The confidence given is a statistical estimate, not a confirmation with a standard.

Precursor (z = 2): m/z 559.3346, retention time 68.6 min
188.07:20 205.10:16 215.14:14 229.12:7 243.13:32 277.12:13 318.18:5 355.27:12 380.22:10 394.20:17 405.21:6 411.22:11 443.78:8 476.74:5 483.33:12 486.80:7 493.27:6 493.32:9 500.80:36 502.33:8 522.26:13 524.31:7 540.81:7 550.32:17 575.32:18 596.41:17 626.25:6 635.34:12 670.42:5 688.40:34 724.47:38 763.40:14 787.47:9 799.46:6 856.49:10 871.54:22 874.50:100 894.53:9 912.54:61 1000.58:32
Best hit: KLLQLQEVF [0.70]; else LQKIIQFVE [0.25]
Ions assigned (first sequence): 355.27 b3, 394.20 y3, 483.33 b4, 522.26 y4, 596.41 b5, 635.34 y5, 724.47 b6, 763.40 y6
Probably co-isolated: IESVIKELW, 2+, precursor 558.82. Ions: 205.10 y1, 243.13 b2, 318.18 y2, 575.32 y4, 670.42 b6, 688.40 y5, 787.47 y6, 799.46 b7, 874.50 y7, 912.54 b8

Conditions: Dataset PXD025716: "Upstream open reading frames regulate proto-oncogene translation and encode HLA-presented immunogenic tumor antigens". The sample analysed here came from Homo sapiens. Digestion protocol: none (no protease). Fragmentation by CID.